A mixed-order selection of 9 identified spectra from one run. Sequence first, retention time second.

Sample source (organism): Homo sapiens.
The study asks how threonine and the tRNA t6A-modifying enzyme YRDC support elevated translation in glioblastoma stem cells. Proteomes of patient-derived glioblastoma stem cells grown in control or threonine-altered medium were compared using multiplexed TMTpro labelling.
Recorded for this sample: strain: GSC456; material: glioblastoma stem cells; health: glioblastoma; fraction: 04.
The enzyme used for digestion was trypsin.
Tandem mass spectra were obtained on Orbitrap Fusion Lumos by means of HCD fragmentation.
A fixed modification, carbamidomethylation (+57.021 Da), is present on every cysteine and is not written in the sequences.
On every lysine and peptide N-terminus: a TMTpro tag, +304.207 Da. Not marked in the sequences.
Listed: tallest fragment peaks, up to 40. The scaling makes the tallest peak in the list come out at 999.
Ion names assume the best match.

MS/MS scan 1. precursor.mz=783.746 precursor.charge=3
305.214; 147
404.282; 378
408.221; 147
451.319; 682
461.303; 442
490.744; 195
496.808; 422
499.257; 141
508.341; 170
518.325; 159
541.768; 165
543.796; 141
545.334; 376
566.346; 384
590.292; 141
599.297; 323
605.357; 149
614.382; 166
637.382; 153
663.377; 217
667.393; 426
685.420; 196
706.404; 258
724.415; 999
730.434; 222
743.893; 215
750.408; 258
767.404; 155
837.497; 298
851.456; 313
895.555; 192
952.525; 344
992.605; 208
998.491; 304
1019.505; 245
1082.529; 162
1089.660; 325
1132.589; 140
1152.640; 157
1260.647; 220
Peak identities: 724.415 -> y4; 451.319 -> y1; 461.303 -> b2; 667.393 -> y3; 566.346 -> y2; 404.282 -> b1; 952.525 -> y6; 851.456 -> b5; 998.491 -> b6; 837.497 -> y5; 750.408 -> b4; 706.404 -> y4-H2O; 663.377 -> b3; 1152.640 -> y8; 305.214 -> intact tag
Match: VGW[Oxidation]STM[Oxidation]QASLDLGTDK
Assignment confidence: very likely, 90%
Also possible: none close
Elution time: 83.8 minutes

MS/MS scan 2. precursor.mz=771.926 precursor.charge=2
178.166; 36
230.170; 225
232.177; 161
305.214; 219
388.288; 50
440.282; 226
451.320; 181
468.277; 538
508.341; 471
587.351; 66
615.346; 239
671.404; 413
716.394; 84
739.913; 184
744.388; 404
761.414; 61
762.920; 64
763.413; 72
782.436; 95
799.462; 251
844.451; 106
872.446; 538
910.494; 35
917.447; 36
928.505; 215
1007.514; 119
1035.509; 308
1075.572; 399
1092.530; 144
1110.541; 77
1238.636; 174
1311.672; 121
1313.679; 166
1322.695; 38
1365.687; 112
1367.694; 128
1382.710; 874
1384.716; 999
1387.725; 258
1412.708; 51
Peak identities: 468.277 -> b1; 872.446 -> b4; 508.341 -> y2; 671.404 -> y3; 744.388 -> b3; 1075.572 -> y6; 1035.509 -> b5; 799.462 -> y4; 615.346 -> b2; 440.282 -> a1; 305.214 -> intact tag; 928.505 -> y5; 451.320 -> y1; 1092.530 -> b6; 1007.514 -> a5; 844.451 -> a4; 782.436 -> y4-NH3; 716.394 -> a3; 763.413 -> precursor-NH3^2+; 587.351 -> a2; 762.920 -> precursor-H2O^2+; 910.494 -> y5-H2O
Match: YFEQYGK
Assignment confidence: near certain, 99%
Also possible: none close
Elution time: 73.6 minutes

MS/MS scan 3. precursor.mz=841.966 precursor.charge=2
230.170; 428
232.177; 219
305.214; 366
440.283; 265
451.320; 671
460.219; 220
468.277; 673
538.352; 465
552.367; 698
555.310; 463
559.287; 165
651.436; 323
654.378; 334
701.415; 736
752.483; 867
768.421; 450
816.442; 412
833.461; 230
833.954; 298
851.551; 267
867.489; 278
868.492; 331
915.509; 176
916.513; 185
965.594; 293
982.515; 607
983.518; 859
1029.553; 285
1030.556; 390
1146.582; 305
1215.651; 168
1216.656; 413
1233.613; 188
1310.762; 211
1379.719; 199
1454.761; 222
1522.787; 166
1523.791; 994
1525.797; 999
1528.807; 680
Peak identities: 701.415 -> y3; 468.277 -> b1; 451.320 -> y1; 982.515 -> b6; 538.352 -> y2; 555.310 -> b2; 768.421 -> b4; 816.442 -> y4; 305.214 -> intact tag; 654.378 -> b3; 1029.553 -> y6; 867.489 -> b5; 440.283 -> a1; 916.513 -> y5 isotope; 915.509 -> y5; 1215.651 -> y8
Match: YSVNVDYSK
Assignment confidence: near certain, 99%
Also possible: none close
Elution time: 72.2 minutes

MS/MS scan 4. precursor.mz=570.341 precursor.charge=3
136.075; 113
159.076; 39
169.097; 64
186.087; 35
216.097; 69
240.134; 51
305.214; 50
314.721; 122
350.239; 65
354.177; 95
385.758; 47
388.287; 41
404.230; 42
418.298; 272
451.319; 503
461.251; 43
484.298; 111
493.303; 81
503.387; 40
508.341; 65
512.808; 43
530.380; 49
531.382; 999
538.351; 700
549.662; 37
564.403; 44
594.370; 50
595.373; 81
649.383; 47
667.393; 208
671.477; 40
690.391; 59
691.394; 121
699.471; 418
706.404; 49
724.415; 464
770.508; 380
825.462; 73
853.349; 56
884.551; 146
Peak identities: 531.382 -> b2; 538.351 -> y2; 451.319 -> y1; 724.415 -> y4; 699.471 -> b4; 770.508 -> b5; 418.298 -> b1; 667.393 -> y3; 884.551 -> b6; 354.177 -> internal PAAN; 825.462 -> y5; 216.097 -> internal NT; 169.097 -> internal PA; 240.134 -> internal PAA; 305.214 -> intact tag; 706.404 -> y4-H2O; 649.383 -> y3-H2O; 461.251 -> y6-H2O^2+; 404.230 -> y5-H2O^2+; 671.477 -> a4; 503.387 -> a2; 159.076 -> internal TG; 186.087 -> internal AN
Match: LIPAANTGESK
Assignment confidence: near certain, 99%
Also possible: none close
Elution time: 71.1 minutes

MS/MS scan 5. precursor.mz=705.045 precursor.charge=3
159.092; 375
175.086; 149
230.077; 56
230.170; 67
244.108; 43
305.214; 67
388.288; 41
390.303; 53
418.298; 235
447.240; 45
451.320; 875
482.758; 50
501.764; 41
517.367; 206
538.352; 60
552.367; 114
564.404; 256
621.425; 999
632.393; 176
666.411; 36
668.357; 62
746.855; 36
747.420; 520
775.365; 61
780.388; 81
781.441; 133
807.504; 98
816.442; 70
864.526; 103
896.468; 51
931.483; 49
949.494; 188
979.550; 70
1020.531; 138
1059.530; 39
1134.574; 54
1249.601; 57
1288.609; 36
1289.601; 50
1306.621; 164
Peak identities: 621.425 -> y3; 451.320 -> y1; 747.420 -> b4; 159.092 -> imm W; 564.404 -> y2; 418.298 -> b1; 517.367 -> b2; 949.494 -> b5; 632.393 -> b3; 1306.621 -> b9; 1020.531 -> b6; 864.526 -> y5; 807.504 -> y4; 979.550 -> y6; 305.214 -> intact tag; 1249.601 -> b8; 230.077 -> internal ND; 1134.574 -> b7; 390.303 -> a1; 1289.601 -> b9-NH3; 931.483 -> b5-H2O; 244.108 -> internal GW; 1288.609 -> b9-H2O
Match: IVDDW[Oxidation]ANDGWGLK
Assignment confidence: very likely, 90%
Also possible: none close
Elution time: 109.2 minutes

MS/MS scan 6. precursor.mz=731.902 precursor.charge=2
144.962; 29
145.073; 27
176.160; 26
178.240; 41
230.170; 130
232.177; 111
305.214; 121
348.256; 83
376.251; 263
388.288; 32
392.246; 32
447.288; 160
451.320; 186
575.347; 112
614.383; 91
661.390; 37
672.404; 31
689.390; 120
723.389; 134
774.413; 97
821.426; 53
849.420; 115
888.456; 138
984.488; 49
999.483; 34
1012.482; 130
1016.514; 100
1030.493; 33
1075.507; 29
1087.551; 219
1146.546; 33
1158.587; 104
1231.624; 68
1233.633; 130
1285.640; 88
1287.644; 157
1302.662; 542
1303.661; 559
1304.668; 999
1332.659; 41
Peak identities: 376.251 -> b1; 1087.551 -> y6; 451.320 -> y1; 447.288 -> b2; 888.456 -> y4; 723.389 -> precursor-NH3^2+; 1012.482 -> b6; 305.214 -> intact tag; 689.390 -> b4; 849.420 -> b5; 575.347 -> b3; 1016.514 -> y5; 774.413 -> y3; 614.383 -> y2; 348.256 -> a1; 821.426 -> a5; 984.488 -> a6; 661.390 -> a4; 999.483 -> y5-NH3
Match: AAQNCYK
Assignment confidence: near certain, 99%
Also possible: none close
Elution time: 40.6 minutes

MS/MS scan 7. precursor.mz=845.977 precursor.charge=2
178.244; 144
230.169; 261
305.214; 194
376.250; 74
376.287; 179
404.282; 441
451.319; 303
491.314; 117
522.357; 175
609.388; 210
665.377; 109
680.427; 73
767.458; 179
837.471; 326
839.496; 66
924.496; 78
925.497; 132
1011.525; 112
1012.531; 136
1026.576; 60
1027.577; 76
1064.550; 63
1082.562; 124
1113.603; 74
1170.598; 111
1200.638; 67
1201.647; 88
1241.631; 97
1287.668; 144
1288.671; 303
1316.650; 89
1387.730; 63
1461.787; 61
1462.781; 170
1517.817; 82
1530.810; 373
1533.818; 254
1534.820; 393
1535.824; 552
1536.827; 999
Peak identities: 404.282 -> b1; 451.319 -> y1; 609.388 -> y3; 305.214 -> intact tag; 767.458 -> y5; 376.287 -> a1; 522.357 -> y2; 1287.668 -> y11; 1012.531 -> b8 isotope; 1082.562 -> b9; 491.314 -> b2; 1011.525 -> b8; 665.377 -> b4; 1201.647 -> y10 isotope; 924.496 -> b7; 1027.577 -> y8 isotope; 1113.603 -> y9; 680.427 -> y4; 1200.638 -> y10; 1064.550 -> b9-H2O; 1026.576 -> y8
Match: VSSSSTASASAK
Assignment confidence: near certain, 99%
Also possible: none close
Elution time: 41.2 minutes

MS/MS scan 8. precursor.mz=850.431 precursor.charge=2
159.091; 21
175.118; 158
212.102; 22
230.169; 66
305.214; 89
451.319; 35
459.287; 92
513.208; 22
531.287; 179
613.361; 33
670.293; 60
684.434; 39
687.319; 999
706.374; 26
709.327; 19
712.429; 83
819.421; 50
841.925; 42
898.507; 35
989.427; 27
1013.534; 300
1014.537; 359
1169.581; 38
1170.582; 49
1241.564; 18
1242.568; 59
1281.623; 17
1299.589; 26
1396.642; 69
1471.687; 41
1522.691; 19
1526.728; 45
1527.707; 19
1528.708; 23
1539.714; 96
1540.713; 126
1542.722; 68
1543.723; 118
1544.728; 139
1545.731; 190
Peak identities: 687.319 -> y5; 1014.537 -> b7 isotope; 1013.534 -> b7; 175.118 -> y1; 459.287 -> b2; 305.214 -> intact tag; 712.429 -> b5; 670.293 -> y5-NH3; 684.434 -> a5; 898.507 -> b6; 613.361 -> b4; 513.208 -> internal WDPN; 212.102 -> internal PN; 159.091 -> imm W; 1241.564 -> y10
Match: PGPGVWDPNWDR
Assignment confidence: near certain, 99%
Also possible: none close
Elution time: 89.7 minutes

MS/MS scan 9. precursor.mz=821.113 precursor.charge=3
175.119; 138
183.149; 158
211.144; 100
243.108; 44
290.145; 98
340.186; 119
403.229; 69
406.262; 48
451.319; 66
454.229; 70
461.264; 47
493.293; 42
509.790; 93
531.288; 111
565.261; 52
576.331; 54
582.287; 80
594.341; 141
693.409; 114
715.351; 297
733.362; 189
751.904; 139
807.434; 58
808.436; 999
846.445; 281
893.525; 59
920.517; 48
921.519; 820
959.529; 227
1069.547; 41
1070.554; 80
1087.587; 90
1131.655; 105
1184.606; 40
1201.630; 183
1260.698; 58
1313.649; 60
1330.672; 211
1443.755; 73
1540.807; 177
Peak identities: 808.436 -> b5; 921.519 -> b6; 715.351 -> y5-H2O; 846.445 -> y6; 959.529 -> y7; 1330.672 -> y10; 733.362 -> y5; 1201.630 -> y9; 1540.807 -> y12; 183.149 -> internal LP-CO; 594.341 -> b3; 175.119 -> y1; 340.186 -> internal PIE; 693.409 -> b4; 531.288 -> y4; 1131.655 -> b8; 211.144 -> internal LP; 290.145 -> y2; 1087.587 -> y8; 1070.554 -> y8-NH3; 582.287 -> internal PIENQ; 1443.755 -> y11; 454.229 -> internal PIEN; 403.229 -> y3; 1313.649 -> y10-NH3; 893.525 -> a6; 1260.698 -> b9; 576.331 -> b3-H2O; 406.262 -> b1; 243.108 -> internal NQ; 493.293 -> b2; 1184.606 -> y9-NH3
Match: TSTVDLPIENQLLW[Oxidation]QIDR
Assignment confidence: very likely, 90%
Also possible: none close
Elution time: 127.5 minutes